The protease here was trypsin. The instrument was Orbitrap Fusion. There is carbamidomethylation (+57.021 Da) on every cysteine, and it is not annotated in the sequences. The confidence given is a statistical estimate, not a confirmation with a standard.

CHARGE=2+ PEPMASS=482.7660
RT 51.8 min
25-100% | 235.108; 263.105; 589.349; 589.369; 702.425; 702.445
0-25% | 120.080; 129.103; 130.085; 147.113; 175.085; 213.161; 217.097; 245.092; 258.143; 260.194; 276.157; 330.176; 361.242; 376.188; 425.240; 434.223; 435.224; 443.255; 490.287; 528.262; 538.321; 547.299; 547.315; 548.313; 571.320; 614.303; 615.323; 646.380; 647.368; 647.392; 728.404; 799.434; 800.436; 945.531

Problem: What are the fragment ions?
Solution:
147.113 y1
260.194 y2
361.242 y3
490.287 y4
589.349 y5
702.445 y6
263.105 b2
376.188 b3
129.103 y1-H2O
130.085 y1-NH3
245.092 b2-H2O
235.108 a2
213.161 internal LV
120.080 imm(F)

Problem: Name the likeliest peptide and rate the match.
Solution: DFLVETIK (99%)

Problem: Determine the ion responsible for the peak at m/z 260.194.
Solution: The peak at m/z 260.194 belongs to y2, i.e. the last 2 residues (IK), charge 1+.

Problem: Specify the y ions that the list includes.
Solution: y1, y2, y3, y4, y5 and y6.

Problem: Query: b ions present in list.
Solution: b2 and b3.

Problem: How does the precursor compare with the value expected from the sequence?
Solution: Calculation gives m/z 482.7711, hence an error of -10.6 ppm.